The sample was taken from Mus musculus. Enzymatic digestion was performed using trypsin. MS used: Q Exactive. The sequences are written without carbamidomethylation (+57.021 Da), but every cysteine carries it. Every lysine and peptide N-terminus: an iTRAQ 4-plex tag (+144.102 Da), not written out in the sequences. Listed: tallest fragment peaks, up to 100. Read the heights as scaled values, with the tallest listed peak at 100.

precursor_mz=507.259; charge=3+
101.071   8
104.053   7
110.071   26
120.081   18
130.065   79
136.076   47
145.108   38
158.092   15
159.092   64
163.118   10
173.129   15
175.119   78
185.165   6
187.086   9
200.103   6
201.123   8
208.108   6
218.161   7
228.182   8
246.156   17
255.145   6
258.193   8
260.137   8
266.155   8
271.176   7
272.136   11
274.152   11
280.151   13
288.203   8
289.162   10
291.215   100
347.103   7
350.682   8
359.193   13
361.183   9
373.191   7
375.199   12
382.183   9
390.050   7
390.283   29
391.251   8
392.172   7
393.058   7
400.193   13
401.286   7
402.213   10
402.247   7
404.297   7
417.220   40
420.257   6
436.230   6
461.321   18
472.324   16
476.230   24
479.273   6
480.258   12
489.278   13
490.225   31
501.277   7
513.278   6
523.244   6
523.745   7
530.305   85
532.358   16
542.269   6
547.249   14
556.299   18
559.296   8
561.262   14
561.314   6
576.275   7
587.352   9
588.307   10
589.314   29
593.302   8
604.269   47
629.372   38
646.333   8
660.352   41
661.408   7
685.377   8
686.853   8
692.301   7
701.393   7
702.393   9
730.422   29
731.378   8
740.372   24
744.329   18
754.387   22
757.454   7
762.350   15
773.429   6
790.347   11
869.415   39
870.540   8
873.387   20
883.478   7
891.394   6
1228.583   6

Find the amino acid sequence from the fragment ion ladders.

The precursor at m/z 507.259 with charge 3+ has a neutral mass of 1518.755 Da.

y ions: C-terminus first, starting mass water plus a proton (19.018):
y1 175.119: +156.101 = R
y2 289.162: +114.043 = N
y3 417.220: +128.058 = Q
y4 530.305: +113.085 = L/I
y5 629.372: +99.067 = V
y6 730.422: +101.050 = T
Delta (MH+ - last y): 789.34 = a gap, left open

The b ladder begins at 1.007 (a proton) and is read from the N-terminus:
b1 246.156: +245.149 = T with the terminal +144.10
b2 375.199: +129.043 = E
b3 490.225: +115.026 = a mass that would fit D
b4 547.249: +57.024 = G
b5 604.269: +57.020 = G
b6 790.347: +186.078 = W
b7 891.394: +101.047 = T

What the steps support is TE[115.026 Da]GGWTVLQNR; they leave the rest open. Each L may be isoleucine.

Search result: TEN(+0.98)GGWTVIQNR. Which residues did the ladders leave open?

Gap 115.026 -> N(+0.98) (115.027)
Whole peptide: calculated 1518.755 Da, measured 1518.755.

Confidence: 0.99
Matched peaks: Q immonium = 101.071 | intact tag = 145.108 | y1-NH3 = 158.092 | W immonium = 159.092 | y1 = 175.119 | a1 = 218.161 | b1 = 246.156 | y2-NH3 = 272.136 | y2 = 289.162 | b2 = 375.199 | y3-NH3 = 400.193 | y3 = 417.220 | b3 = 490.225 | y4-NH3 = 513.278 | y4 = 530.305 | b4 = 547.249 | a5 = 576.275 | b5 = 604.269 | y5 = 629.372 | y6 = 730.422 | a6 = 762.350 | b6 = 790.347 | b7-H2O = 873.387 | b7 = 891.394